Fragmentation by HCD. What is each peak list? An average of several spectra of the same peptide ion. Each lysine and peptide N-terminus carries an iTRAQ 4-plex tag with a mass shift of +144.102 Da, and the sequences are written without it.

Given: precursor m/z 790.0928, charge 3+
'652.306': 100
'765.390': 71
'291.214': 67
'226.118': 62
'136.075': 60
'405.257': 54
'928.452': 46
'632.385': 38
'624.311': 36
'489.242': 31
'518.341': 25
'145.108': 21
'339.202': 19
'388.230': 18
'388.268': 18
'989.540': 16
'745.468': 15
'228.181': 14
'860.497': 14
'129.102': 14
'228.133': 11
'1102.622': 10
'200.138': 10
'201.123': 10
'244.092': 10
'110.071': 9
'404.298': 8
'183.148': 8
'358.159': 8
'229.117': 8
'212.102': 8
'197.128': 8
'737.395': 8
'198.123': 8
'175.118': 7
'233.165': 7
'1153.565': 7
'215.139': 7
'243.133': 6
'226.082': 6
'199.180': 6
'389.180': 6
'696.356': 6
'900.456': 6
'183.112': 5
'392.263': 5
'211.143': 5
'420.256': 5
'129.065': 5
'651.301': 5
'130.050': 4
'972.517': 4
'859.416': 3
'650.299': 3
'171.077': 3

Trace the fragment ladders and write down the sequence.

For the precursor at m/z 790.0928 in charge state 3+, the neutral mass is 2367.257 Da.

y ladder, starting at 19.018 for water plus a proton, read from the C-terminus:
y1 291.214: +272.196 = K(+144.10)
y2 405.257: +114.043 = N
y3 518.341: +113.084 = L/I
y4 632.385: +114.044 = N
y5 745.468: +113.083 = L/I
y6 860.497: +115.029 = D
y7 989.540: +129.043 = E
y8 1102.622: +113.082 = L/I
Subtract the last y ion from the whole peptide (MH+): 1265.64 = an unread stretch

We read the b series from the N-terminus, starting from a proton (1.007):
b ion 489.242: +488.235 = an unread stretch
b ion 652.306: +163.064 = Y
b ion 765.390: +113.084 = L/I
b ion 928.452: +163.062 = Y
b ion 1153.565: +225.113 = a gap (could be P + Q, in either order)

Between the cleavages of b 1153.565 and y 1102.622, by the precursor mass: 113.08 = L/I

So far the sequence reads {488.235}YLY{225.113}LLEDLNLNK, with masses in place of the unread parts. I and L are not distinguished.

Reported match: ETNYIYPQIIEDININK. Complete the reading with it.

488.235 Da is (itraq4)-ETN, whose residues add up to 488.235.
225.113 Da is PQ, whose residues add up to 225.111.
The peptide's calculated mass is 2367.257 Da.

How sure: very strong
Peak labels: {"imm(Y)": 136.075, "cleaved tag": 145.108, "internal PQ-CO": 198.123, "internal IN-CO": 200.138, "internal DI-CO": 201.123, "internal IE-CO": 215.139, "internal PQ": 226.118, "internal IN": 228.133, "internal DI": 229.117, "internal IE": 243.133, "y1": 291.214, "internal PQI": 339.202, "internal IED": 358.159, "y2-NH3": 388.230, "internal YPQ": 389.180, "y2": 405.257, "b3": 489.242, "y3": 518.341, "a4": 624.311, "y4": 632.385, "b4": 652.306, "internal PQIIED": 696.356, "a5": 737.395, "y5": 745.468, "b5": 765.390, "y6": 860.497, "a6": 900.456, "b6": 928.452, "y7-NH3": 972.517, "y7": 989.540, "y8": 1102.622, "b8": 1153.565}